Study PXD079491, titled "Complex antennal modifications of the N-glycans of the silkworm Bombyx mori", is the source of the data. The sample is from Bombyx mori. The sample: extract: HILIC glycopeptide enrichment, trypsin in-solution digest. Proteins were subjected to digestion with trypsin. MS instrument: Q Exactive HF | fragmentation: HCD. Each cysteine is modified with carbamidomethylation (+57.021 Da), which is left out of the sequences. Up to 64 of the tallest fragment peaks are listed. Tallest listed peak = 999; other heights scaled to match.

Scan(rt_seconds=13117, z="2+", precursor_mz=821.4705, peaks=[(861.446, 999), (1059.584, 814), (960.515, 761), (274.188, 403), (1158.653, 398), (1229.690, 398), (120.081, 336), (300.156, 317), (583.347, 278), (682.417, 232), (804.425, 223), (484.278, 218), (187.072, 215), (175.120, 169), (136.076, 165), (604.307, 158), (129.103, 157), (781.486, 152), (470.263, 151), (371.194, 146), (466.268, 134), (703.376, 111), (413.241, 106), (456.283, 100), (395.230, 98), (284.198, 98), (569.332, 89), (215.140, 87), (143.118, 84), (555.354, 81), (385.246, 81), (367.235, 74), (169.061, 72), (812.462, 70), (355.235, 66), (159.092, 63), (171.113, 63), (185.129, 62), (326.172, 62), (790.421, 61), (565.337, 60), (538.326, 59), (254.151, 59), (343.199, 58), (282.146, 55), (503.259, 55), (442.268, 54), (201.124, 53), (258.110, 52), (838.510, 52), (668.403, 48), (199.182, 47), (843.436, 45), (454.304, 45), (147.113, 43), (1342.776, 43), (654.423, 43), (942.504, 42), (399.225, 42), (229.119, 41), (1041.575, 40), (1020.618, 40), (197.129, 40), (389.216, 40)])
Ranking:
  EGLIAVVVGTVTNDVR | 99%
Modifications: none; Calculated mass: 1640.9097 Da; Share of listed intensity explained: 79%; Cleavages seen: 14 of 15; Protein match: Large ribosomal subunit protein eL18 (RpL18, Q5UAS1); Species: Bombyx mori; Precursor neutral mass: 1640.926 Da; Stretches of unproven order: E1-G2
Explained peaks: 143.12 -> int GL-CO, 169.06 -> b2-H2O, 171.11 -> int GL, 175.12 -> y1, 185.13 -> int IA, 187.07 -> b2, 201.12 -> int TV, 274.19 -> y2, 282.15 -> b3-H2O, 284.20 -> int GLI, 300.16 -> b3, 355.24 -> int GLIA, 385.25 -> a4, 389.22 -> y3, 395.23 -> b4-H2O, 413.24 -> b4, 456.28 -> a5, 466.27 -> b5-H2O, 484.28 -> b5, 503.26 -> y4, 555.35 -> a6, 565.34 -> b6-H2O, 583.35 -> b6, 604.31 -> y5, 654.42 -> a7, 682.42 -> b7, 703.38 -> y6, 781.49 -> b8, 804.43 -> y7, 812.46 -> parent-H2O++, 838.51 -> b9, 843.44 -> y8-H2O, 861.45 -> y8, 942.50 -> y9-H2O, 960.52 -> y9, 1020.62 -> b11-H2O, 1041.58 -> y10-H2O, 1059.58 -> y10, 1158.65 -> y11, 1229.69 -> y12, 1342.78 -> y13